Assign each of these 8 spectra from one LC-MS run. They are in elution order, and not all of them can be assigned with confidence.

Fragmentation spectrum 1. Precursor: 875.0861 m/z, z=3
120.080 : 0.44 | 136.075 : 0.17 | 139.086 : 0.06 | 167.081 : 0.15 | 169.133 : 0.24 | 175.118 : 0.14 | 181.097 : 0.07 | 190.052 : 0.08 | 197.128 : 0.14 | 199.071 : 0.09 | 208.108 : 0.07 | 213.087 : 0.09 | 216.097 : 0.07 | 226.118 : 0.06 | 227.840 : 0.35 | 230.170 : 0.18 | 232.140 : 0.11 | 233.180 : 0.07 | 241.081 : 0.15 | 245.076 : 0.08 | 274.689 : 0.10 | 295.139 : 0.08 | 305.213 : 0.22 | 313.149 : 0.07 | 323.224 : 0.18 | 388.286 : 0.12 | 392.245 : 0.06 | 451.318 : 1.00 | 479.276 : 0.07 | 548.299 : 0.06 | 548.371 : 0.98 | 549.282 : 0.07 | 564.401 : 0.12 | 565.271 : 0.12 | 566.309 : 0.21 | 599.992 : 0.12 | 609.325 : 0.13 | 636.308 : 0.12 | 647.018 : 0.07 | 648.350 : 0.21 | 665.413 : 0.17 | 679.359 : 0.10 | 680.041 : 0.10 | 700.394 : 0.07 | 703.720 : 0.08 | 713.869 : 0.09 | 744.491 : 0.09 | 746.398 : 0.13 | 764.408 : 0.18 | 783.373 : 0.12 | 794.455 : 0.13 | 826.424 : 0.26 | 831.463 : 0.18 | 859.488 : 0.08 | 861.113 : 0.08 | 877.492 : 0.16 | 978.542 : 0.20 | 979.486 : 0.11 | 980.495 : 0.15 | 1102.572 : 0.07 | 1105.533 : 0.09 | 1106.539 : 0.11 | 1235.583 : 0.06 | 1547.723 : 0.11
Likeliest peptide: [TMTpro]-SSSPTLTPSQEGS[Phospho]PVFAGFEGR selected as M+1 (confidence 90%); [TMTpro]-SSSPTLTPS[Phospho]QEGSPVFAGFEGR selected as M+1 (confidence 5%)
The doubt is over which residue is modified.
Monoisotopic mass: 2621.2335 Da
Matched intensity: 29%
Precursor neutral mass: 2622.236 Da (M+1 peak)
Stretches of unproven order: P4-T5, P8-V15, G18-F19
Fragment annotation (first sequence): 120.080 [imm(F)] | 175.118 [y1] | 181.097 [y3(2+)] | 232.140 [y2] | 295.139 [internal-PSQ-18] | 305.213 [whole tag] | 313.149 [internal-PSQ] | 392.245 [b1] | 479.276 [b2] | 548.299 [b3-18] | 565.271 [y5] | 566.309 [b3] | 636.308 [y6] | 746.398 [b5-18] | 764.408 [b5] | 783.373 [y7] | 859.488 [b6-18] | 877.492 [b6] | 978.542 [b7] | 1105.533 [y11-98] | 1106.539 [y11-98 13C]

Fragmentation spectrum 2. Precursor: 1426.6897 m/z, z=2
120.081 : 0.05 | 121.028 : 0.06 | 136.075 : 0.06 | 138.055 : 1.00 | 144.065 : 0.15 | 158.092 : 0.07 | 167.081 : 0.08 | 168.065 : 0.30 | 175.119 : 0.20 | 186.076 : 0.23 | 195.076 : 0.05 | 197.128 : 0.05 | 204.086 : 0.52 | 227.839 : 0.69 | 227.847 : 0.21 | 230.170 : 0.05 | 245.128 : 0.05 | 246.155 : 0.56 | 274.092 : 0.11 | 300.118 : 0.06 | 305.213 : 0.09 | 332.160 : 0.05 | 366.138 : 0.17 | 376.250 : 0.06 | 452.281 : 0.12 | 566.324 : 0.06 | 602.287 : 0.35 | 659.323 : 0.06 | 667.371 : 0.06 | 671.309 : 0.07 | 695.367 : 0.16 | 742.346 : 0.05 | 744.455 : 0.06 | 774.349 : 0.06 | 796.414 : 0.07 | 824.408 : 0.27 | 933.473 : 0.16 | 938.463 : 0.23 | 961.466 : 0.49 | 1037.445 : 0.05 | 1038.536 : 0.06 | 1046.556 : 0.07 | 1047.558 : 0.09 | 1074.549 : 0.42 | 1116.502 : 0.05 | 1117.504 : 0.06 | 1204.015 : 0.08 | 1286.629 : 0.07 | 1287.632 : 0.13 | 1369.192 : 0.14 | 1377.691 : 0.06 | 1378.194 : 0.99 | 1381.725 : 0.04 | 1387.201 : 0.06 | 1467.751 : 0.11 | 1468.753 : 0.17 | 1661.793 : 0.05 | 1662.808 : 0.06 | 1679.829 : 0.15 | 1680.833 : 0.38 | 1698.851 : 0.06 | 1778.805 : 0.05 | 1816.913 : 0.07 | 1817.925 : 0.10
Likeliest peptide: [TMTpro]-FNEEHIPDSPFVVPVAS[Phospho]PSGDAR selected as M+1 (confidence 98%)
Monoisotopic mass: 2850.3550 Da
Matched intensity: 45%
Precursor neutral mass: 2851.365 Da (M+1 peak)
Stretches of unproven order: P7-D8, S9-S17, P18-D21
Fragment annotation: 120.081 [imm(F)] | 158.092 [y1-17] | 175.119 [y1] | 246.155 [y2] | 300.118 [internal-PDS] | 305.213 [whole tag] | 332.160 [internal-SPF] | 452.281 [b1] | 566.324 [b2] | 602.287 [y6] | 667.371 [a3] | 671.309 [y7-98] | 695.367 [b3] | 742.346 [y8-98] | 796.414 [a4] | 824.408 [b4] | 933.473 [a5] | 938.463 [y10-98] | 961.466 [b5] | 1046.556 [a6] | 1047.558 [a6 13C] | 1074.549 [b6] | 1117.504 [y11-18] | 1286.629 [b8] | 1287.632 [b8 13C] | 1467.751 [y15-98] | 1468.753 [y15-98 13C] | 1679.829 [y17-98] | 1680.833 [y17-98 13C] | 1698.851 [b12-18]

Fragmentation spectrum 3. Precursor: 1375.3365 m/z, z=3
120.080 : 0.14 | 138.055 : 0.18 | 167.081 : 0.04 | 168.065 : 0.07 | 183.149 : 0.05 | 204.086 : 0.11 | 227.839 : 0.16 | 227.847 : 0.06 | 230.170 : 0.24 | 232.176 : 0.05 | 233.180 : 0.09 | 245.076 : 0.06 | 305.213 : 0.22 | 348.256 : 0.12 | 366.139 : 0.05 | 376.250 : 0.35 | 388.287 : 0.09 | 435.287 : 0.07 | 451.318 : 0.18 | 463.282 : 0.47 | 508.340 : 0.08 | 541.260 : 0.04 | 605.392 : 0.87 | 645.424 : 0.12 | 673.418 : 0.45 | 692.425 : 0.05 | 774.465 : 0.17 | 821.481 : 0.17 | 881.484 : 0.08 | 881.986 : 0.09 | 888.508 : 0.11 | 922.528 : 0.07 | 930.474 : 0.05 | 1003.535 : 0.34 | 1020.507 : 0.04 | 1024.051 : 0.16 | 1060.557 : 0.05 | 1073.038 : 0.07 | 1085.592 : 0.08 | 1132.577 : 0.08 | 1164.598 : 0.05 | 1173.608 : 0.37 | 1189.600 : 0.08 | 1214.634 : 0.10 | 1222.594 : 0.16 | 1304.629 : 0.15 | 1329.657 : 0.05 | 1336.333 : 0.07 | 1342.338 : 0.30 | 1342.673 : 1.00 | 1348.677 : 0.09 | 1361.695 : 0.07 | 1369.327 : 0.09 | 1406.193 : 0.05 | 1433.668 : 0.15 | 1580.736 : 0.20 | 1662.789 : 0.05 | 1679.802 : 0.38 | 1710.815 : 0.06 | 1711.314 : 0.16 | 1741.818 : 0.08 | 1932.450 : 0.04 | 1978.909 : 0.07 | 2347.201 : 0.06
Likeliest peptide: [TMTpro]-ASPITNDGEDEFVPSDGLDK[TMTpro]DEYTFS[Phospho]PGK[TMTpro] selected as M+1 (confidence 85%); [TMTpro]-ASPITNDGEDEFVPSDGLDK[TMTpro]DEYT[Phospho]FSPGK[TMTpro] selected as M+1 (confidence 15%)
The doubt is over which residue is modified.
Monoisotopic mass: 4121.9816 Da
Matched intensity: 83%
Precursor neutral mass: 4122.988 Da (M+1 peak)
Stretches of unproven order: P3-I4, P14-D16, G17-D19, E22-Y23, T24-S26
Fragment annotation (first sequence): 120.080 [imm(F)] | 245.076 [internal-ED] | 305.213 [whole tag] | 348.256 [a1] | 376.250 [b1] | 435.287 [a2] | 451.318 [y1] | 463.282 [b2] | 508.340 [y2] | 541.260 [internal-PITND] | 605.392 [y3] | 645.424 [a4] | 673.418 [b4] | 774.465 [b5] | 821.481 [y5-98] | 881.484 [y10-98(2+)] | 881.986 [y10-98(2+) 13C] | 888.508 [b6] | 922.528 [y6-98] | 930.474 [y10(2+)] | 1003.535 [b7] | 1020.507 [y6] | 1024.051 [y13-98(2+)] | 1060.557 [b8] | 1073.038 [y13(2+)] | 1085.592 [y7-98] | 1173.608 [y16-98(2+)] | 1189.600 [b9] | 1214.634 [y8-98] | 1222.594 [y16(2+)] | 1304.629 [b10] | 1329.657 [y9-98] | 1342.338 [precursor-98(3+)] | 1342.673 [precursor-98(3+) 13C] | 1348.677 [b20(2+)] | 1369.327 [precursor-17(3+)] | 1406.193 [b21(2+)] | 1433.668 [b11] | 1580.736 [b12] | 1662.789 [b13-17] | 1679.802 [b13] | 1710.815 [b26-98(2+)] | 1711.314 [b26-98(2+) 13C] | 1978.909 [b16]

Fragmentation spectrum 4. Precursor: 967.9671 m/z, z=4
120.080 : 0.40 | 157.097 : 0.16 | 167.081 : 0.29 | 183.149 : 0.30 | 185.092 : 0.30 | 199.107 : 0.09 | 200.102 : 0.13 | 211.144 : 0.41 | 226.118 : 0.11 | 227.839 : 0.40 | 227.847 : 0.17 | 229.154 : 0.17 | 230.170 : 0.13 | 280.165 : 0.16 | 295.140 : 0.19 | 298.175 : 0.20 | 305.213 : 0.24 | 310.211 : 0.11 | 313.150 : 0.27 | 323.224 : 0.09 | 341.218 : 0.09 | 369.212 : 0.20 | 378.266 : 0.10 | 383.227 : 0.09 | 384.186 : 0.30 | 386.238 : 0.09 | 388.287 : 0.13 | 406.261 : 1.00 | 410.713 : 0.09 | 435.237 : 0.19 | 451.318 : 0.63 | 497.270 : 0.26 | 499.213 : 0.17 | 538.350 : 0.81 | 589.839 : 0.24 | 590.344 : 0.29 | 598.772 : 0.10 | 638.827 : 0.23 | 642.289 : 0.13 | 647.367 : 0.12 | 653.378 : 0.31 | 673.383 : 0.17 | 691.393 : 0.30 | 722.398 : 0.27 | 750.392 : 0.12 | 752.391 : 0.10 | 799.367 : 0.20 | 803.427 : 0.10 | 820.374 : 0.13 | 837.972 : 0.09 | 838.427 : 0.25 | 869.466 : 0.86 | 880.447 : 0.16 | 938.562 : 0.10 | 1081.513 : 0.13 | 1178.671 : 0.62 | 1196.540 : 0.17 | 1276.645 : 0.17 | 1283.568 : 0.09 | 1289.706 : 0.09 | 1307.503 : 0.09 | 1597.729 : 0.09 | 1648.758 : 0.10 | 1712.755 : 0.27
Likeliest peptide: [TMTpro]-TPSTM[Oxidation]ENDSSNLDPS[Phospho]QAPSLAQPLVFSN[Deamidated]SK[TMTpro] selected as M+1 (confidence 90%)
Monoisotopic mass: 3866.8418 Da
Matched intensity: 73%
Precursor neutral mass: 3867.839 Da (M+1 peak)
Stretches of unproven order: P2-S3, E6-N7, S10-L12, P14-S27
Fragment annotation: 120.080 [imm(F)] | 157.097 [internal-PS-28] | 167.081 [internal-PS-18] | 183.149 [internal-PL-28] | 185.092 [internal-PS] | 200.102 [internal-QA] | 211.144 [internal-PL] | 226.118 [internal-QP] | 280.165 [internal-PSL-18] | 298.175 [internal-PSL] | 305.213 [whole tag] | 310.211 [internal-PLV] | 369.212 [internal-APSL] | 378.266 [a1] | 384.186 [internal-QAPS] | 406.261 [b1] | 435.237 [y5-18(2+)] | 451.318 [y1] | 497.270 [internal-PSLAQ] | 538.350 [y2] | 589.839 [y8-18(2+)] | 590.344 [b3] | 653.378 [y3] | 673.383 [b4-18] | 691.393 [b4] | 722.398 [y4-18] | 837.972 [y13-18(2+)] | 838.427 [b5] | 869.466 [y5-18] | 1081.513 [b7] | 1178.671 [y8-18] | 1196.540 [b8] | 1283.568 [b9] | 1597.729 [b12] | 1648.758 [b13-64] | 1712.755 [b13]

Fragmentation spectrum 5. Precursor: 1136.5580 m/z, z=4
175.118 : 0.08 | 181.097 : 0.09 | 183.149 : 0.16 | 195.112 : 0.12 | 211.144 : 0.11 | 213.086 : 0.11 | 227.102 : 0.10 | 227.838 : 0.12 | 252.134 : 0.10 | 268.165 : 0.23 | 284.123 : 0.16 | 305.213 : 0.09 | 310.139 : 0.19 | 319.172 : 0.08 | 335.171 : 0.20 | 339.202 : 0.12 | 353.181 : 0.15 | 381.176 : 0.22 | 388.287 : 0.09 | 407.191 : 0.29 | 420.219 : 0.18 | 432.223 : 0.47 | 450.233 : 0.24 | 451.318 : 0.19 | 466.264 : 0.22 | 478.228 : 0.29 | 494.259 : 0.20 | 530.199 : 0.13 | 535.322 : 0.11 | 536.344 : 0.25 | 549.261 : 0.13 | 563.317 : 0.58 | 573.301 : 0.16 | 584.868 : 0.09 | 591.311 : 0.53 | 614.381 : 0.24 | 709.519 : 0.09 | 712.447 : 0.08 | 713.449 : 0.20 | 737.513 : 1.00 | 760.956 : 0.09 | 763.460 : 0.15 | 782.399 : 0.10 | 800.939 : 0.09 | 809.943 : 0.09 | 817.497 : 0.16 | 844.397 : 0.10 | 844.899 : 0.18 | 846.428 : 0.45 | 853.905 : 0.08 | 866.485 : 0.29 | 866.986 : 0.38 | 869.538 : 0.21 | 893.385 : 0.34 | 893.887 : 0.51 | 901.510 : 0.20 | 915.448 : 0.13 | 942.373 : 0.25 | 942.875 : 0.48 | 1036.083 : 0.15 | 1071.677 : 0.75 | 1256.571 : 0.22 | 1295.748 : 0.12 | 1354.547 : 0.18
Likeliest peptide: [TMTpro]-K[TMTpro]PPGT[Phospho]PPPSALPLGAPPPDALPPGPT[Phospho]PEDS[Phospho]PSLETGSR (confidence 85%); another sequence or form (confidence 15%)
Monoisotopic mass: 4542.2023 Da
Matched intensity: 72%
Precursor neutral mass: 4542.203 Da
Stretches of unproven order: P2-A10, P12-L21, P22-T26, P27-S30, P31-L33, G36-S37
Fragment annotation: 175.118 [y1] | 252.134 [internal-PPG] | 268.165 [internal-PLG] | 284.123 [internal-PDA] | 305.213 [whole tag] | 310.139 [internal-PPD] | 319.172 [y3] | 339.202 [internal-PLGA] | 353.181 [internal-PPSA] | 381.176 [internal-PPDA] | 407.191 [internal-PPPD] | 420.219 [y4] | 450.233 [internal-PPPSA] | 466.264 [internal-PPSAL] | 478.228 [internal-PPPDA] | 494.259 [internal-PPDAL] | 530.199 [internal-PPGT[Phospho]P] | 536.344 [b5-98(2+)] | 549.261 [y5] | 563.317 [internal-PPPSAL] | 584.868 [b6-98(2+)] | 591.311 [internal-PPPDAL] | 709.519 [a1] | 737.513 [b1] | 760.956 [b10-98(2+)] | 800.939 [b10-18(2+)] | 809.943 [b10(2+)] | 817.497 [b11-98(2+)] | 846.428 [y8] | 866.485 [b11(2+)] | 866.986 [b11(2+) 13C] | 893.385 [y17-98(2+)] | 893.887 [y17-98(2+) 13C] | 915.448 [y9-98] | 942.373 [y17(2+)] | 942.875 [y17(2+) 13C] | 1071.677 [b5-98] | 1256.571 [y12-98] | 1354.547 [y12]

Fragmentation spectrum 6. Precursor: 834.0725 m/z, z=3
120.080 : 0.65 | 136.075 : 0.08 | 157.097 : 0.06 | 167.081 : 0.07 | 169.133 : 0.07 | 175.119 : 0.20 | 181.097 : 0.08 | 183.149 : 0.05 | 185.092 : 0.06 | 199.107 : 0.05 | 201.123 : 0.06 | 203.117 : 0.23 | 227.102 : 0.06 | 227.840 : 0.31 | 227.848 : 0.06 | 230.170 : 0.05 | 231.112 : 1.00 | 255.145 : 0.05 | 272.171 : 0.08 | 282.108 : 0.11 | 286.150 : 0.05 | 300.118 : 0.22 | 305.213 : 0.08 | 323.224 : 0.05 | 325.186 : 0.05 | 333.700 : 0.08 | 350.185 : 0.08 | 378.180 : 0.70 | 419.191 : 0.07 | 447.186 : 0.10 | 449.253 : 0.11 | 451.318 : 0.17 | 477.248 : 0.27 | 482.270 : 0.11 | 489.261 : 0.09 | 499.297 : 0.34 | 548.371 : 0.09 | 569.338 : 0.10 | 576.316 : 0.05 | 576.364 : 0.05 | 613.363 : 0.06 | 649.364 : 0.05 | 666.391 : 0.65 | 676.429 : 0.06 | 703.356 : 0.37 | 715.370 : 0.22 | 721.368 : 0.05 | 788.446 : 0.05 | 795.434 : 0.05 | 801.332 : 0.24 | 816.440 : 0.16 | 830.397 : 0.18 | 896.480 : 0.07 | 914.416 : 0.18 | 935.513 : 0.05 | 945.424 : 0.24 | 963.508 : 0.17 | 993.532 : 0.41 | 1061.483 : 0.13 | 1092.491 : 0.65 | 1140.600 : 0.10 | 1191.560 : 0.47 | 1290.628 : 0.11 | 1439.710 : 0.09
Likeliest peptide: [TMTpro]-S[Phospho]DVDIFPSDFPTEPPSLPR (confidence 99%)
Monoisotopic mass: 2499.1895 Da
Matched intensity: 40%
Precursor neutral mass: 2499.196 Da
Stretches of unproven order: S1-D4, P7-D9, P15-L17
Fragment annotation: 120.080 [imm(F)] | 175.119 [y1] | 255.145 [y2-17] | 272.171 [y2] | 282.108 [internal-PSD-18] | 300.118 [internal-PSD] | 305.213 [whole tag] | 325.186 [y6-17(2+)] | 333.700 [y6(2+)] | 447.186 [internal-FPSD] | 489.261 [b2-98] | 569.338 [y5] | 649.364 [y6-17] | 666.391 [y6] | 703.356 [b4-98] | 795.434 [y7] | 801.332 [b4] | 816.440 [b5-98] | 896.480 [y8] | 914.416 [b5] | 963.508 [b6-98] | 993.532 [y9] | 1061.483 [b6] | 1140.600 [y10] | 1439.710 [y13]

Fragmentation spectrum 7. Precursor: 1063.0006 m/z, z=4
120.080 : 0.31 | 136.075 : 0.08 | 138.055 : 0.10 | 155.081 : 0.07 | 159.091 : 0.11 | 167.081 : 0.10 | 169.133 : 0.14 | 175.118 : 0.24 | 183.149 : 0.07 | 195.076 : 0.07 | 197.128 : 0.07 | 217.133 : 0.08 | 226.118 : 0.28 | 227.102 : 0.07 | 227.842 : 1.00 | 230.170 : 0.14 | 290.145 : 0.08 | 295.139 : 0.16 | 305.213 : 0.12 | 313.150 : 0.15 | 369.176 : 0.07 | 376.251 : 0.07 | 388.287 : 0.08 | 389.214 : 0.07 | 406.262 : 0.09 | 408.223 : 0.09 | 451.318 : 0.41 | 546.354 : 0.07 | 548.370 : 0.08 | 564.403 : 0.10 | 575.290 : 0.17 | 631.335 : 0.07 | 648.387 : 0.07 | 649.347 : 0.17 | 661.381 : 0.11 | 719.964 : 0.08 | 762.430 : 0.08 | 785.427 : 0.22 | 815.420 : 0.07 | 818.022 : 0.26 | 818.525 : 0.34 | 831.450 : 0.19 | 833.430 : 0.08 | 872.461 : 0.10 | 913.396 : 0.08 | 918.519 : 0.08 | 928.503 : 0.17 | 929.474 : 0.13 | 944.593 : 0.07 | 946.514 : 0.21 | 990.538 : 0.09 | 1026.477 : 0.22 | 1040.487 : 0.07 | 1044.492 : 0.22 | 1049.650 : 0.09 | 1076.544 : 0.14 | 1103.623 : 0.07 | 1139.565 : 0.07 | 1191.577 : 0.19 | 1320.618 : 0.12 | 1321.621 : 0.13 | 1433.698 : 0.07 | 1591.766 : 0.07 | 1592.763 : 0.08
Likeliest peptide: [TMTpro]-SSS[Phospho]TPSIPQSLAEN[Deamidated]GLEPFSQDGTLEDFGSPIWVDR (confidence 65%); [TMTpro]-SSST[Phospho]PSIPQSLAENGLEPFSQDGTLEDFGSPIWVDR selected as M+1 (confidence 10%); another sequence or form (confidence 25%)
Precursor neutral mass: 4247.973 Da
Fragment annotation (first sequence): 120.080 [imm(F)] | 159.091 [imm(W)] | 175.118 [y1] | 290.145 [y2] | 295.139 [internal-PQS-18] | 305.213 [whole tag] | 313.150 [internal-PQS] | 389.214 [y3] | 575.290 [y4] | 649.347 [b4-98] | 785.427 [y6] | 833.430 [b6-98] | 872.461 [y7] | 913.396 [b6-18] | 929.474 [y8] | 946.514 [b7-98] | 1026.477 [b7-18] | 1044.492 [b7] | 1076.544 [y9] | 1191.577 [y10] | 1320.618 [y11] | 1321.621 [y11 13C] | 1433.698 [y12] | 1591.766 [y14] | 1592.763 [y14 13C]

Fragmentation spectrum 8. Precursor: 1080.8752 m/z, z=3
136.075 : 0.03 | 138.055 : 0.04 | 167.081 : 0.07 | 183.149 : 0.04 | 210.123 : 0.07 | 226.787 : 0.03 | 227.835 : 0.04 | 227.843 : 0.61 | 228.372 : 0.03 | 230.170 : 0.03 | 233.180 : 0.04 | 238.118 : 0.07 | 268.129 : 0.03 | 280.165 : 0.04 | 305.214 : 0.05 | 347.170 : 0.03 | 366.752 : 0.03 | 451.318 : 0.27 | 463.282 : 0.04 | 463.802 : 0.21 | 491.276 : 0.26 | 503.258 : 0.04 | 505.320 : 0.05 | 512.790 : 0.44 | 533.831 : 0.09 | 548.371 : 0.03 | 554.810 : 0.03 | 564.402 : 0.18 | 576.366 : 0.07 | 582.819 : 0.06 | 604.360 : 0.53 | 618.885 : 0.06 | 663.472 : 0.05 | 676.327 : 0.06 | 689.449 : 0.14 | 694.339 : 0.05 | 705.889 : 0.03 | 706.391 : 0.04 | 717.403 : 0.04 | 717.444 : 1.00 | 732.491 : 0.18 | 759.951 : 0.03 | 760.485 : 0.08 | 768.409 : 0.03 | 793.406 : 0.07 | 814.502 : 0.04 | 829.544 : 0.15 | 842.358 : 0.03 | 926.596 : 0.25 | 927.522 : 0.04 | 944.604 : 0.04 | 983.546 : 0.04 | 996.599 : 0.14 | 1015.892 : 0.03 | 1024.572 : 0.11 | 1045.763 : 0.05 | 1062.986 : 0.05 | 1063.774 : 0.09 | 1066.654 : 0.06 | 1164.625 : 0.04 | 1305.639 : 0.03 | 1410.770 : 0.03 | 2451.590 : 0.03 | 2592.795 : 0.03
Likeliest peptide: [TMTpro]-GELIPIS[Phospho]PSTEVGGSGIGT[Phospho]PPS[Phospho]VLK[TMTpro] (confidence 85%); [TMTpro]-GELIPIS[Phospho]PSTEVGGS[Phospho]GIGTPPS[Phospho]VLK[TMTpro] (confidence 5%)
The doubt is over which residue is modified.
Monoisotopic mass: 3239.6030 Da
Matched intensity: 64%
Precursor neutral mass: 3239.604 Da
Stretches of unproven order: G1-E2, I6-T19, P21-S22
Fragment annotation (first sequence): 305.214 [whole tag] | 366.752 [y4-98(2+)] | 451.318 [y1] | 463.282 [a2] | 463.802 [y6-98(2+)] | 491.276 [b2] | 512.790 [y6(2+)] | 564.402 [y2] | 576.366 [a3] | 582.819 [y8-98(2+)] | 604.360 [b3] | 663.472 [y3] | 689.449 [a4] | 717.444 [b4] | 732.491 [y4-98] | 768.409 [y13-98(2+)] | 814.502 [b5] | 829.544 [y5-98] | 926.596 [y6-98] | 927.522 [y5] | 996.599 [b7-98] | 1024.572 [y6] | 1164.625 [y8-98] | 1410.770 [b11-98]

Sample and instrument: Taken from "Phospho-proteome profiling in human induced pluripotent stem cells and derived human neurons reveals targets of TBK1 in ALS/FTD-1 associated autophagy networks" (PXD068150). This one is from Homo sapiens. The protease used was trypsin. Fragmentation method: HCD.